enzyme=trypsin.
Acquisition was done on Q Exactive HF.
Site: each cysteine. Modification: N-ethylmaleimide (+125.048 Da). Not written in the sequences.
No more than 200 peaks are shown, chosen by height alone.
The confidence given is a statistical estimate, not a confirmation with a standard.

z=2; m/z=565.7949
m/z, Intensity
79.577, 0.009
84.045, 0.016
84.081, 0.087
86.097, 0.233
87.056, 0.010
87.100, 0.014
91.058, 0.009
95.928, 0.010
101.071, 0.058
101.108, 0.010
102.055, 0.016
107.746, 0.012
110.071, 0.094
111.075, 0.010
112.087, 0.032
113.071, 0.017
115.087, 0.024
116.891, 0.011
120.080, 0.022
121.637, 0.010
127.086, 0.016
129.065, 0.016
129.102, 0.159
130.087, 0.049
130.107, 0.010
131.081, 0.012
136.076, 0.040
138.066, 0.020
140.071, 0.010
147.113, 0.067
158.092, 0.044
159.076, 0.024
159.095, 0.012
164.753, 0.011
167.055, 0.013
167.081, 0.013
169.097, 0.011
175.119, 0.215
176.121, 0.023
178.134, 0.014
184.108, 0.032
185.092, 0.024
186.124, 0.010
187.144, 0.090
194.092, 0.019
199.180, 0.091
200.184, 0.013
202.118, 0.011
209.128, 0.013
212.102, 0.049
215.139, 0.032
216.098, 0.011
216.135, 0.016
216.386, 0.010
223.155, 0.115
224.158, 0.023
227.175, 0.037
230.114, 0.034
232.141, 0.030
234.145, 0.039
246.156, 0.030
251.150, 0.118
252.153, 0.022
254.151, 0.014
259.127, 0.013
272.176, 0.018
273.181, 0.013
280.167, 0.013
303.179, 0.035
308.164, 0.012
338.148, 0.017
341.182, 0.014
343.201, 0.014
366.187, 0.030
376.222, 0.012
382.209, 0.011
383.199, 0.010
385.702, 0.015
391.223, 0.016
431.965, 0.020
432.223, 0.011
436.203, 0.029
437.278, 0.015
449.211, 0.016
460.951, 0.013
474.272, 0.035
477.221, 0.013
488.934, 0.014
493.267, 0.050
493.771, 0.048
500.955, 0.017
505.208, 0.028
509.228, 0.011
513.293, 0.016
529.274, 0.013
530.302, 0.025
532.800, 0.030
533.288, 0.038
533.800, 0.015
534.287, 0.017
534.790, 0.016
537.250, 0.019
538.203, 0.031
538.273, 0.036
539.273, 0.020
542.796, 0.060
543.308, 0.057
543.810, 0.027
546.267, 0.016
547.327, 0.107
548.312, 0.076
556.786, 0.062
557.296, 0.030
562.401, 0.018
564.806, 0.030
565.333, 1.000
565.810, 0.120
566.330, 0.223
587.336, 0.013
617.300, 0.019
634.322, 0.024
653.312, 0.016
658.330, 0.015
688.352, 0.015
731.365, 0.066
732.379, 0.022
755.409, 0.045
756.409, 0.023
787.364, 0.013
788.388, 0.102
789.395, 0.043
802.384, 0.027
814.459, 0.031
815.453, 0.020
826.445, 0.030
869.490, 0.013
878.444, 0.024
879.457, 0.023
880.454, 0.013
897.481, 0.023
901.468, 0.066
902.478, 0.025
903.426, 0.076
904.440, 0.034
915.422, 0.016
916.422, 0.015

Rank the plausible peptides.
QTLGPTTEQR
P(correct): 99%

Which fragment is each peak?
86.097: imm(L/I)
175.119: y1
788.388: y7
901.468: y8
731.365: y6
556.786: precursor-H2O++
101.071: a1
212.102: b2-H2O
158.092: y1-NH3
789.395: y7 M+1
303.179: y2
230.114: b2
112.087: imm(R-NH3)
366.187: y6++
902.478: y8 M+1
634.322: y5
176.121: y1 M+1
617.300: y5-NH3
102.055: imm(E)
84.045: imm(E-H2O)
343.201: b3
87.100: imm(L/I) M+1
159.095: y1-NH3 M+1
382.209: b4-H2O
202.118: a2
432.223: y3
383.199: b4-NH3